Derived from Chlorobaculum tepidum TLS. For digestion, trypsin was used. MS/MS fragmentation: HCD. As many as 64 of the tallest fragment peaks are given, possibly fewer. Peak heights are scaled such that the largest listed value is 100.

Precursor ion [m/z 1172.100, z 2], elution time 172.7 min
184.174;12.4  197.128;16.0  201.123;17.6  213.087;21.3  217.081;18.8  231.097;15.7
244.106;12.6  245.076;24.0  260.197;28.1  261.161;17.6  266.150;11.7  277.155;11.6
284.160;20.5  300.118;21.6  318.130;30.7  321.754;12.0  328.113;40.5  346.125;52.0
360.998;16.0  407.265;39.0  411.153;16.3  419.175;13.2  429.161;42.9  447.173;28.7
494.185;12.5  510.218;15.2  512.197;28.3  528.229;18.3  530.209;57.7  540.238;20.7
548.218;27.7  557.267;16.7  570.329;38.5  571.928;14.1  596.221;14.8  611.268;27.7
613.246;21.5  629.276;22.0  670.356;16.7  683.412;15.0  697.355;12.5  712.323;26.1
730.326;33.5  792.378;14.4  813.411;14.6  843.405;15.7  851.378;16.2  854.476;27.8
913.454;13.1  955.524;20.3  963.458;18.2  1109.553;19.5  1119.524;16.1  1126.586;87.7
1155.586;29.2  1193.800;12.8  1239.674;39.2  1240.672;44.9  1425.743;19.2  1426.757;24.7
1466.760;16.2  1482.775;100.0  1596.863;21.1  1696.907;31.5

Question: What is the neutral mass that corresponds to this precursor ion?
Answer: Computed: 2342.185 Da. Method: (m/z − 1.00728) × 2.

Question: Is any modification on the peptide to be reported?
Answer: No, nothing to report.

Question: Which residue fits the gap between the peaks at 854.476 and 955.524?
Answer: Measured gap 101.048 versus residue mass 101.048: a match to threonine (T).

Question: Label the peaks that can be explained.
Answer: 1482.78 [y13]; 1126.59 [y10]; 530.21 [b5-H2O]; 346.13 [internal-TDE]; 1240.67 [y11 isotope]; 429.16 [b4-H2O]; 328.11 [internal-TDE-H2O]; 1239.67 [y11]; 407.27 [y3]; 570.33 [y4]; 730.33 [b7-H2O]; 1696.91 [y15]; 318.13 [b3]; 447.17 [b4]; 260.20 [y2]; 854.48 [y7]; 548.22 [b5]; 1426.76 [y12 isotope]; 245.08 [internal-DE]; 629.28 [b6-H2O]; 300.12 [b3-H2O]; 213.09 [internal-ET-H2O]; 955.52 [y8]; 1109.55 [y10-NH3]; 1425.74 [y12]; 217.08 [internal-TD]; 201.12 [internal-TV]; 261.16 [internal-FL]; 231.10 [internal-ET]; 843.41 [b8-H2O]; 683.41 [y5]; 419.18 [a4]; 244.11 [internal-GW]; 277.16 [internal-LY]

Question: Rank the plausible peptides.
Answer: TTDETVTIGWIGNTGNLYFLK, probability 0.98

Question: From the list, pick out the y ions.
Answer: y2, y3, y4, y5, y7, y8, y10, y11, y12, y13 and y15.

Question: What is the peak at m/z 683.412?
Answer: m/z 683.412 represents y5, namely the last 5 residues (LYFLK), charge 1+.